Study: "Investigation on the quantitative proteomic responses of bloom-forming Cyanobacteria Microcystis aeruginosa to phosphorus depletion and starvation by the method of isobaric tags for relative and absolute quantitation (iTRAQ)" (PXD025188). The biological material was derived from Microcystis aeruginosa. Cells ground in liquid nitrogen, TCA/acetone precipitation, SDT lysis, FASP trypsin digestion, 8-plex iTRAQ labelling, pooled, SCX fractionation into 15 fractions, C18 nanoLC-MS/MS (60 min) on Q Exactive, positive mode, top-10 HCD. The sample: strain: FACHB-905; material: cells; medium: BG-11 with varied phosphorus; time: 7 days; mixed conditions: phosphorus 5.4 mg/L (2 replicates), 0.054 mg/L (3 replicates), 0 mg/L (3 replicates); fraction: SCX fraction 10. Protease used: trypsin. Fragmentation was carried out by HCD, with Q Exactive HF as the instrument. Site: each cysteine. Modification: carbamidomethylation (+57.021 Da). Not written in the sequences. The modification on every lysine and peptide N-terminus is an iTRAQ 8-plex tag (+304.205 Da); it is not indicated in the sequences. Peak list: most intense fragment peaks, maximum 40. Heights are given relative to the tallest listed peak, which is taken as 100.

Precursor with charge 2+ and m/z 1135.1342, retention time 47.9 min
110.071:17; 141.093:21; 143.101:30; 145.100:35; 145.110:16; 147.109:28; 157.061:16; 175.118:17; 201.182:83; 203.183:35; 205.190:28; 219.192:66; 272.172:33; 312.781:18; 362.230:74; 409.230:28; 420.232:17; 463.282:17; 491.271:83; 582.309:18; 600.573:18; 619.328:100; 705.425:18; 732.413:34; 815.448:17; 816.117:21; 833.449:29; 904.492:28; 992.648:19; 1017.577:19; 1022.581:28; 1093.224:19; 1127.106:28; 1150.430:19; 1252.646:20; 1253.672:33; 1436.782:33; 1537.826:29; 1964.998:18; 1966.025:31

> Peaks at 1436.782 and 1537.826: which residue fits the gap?
Gap 101.044: threonine (T), residue mass 101.048.

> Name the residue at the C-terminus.
Arginine (R)

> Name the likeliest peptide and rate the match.
GEQLTALMVNTILTAHPR [99%]

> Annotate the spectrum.
immonium H = 110.071, y1 = 175.118, y2 = 272.172, b1 = 362.230, y3 = 409.230, a2 = 463.282, b2 = 491.271, b3 = 619.328, b4 = 732.413, b5-H2O = 815.448, b5 = 833.449, b6 = 904.492, b7 = 1017.577, y9 = 1022.581, y11 = 1252.646, y13 = 1436.782, y14 = 1537.826

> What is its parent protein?
Mannose-1-phosphate guanyltransferase (MAE_40260, B0JQX9), residues 636 to 653.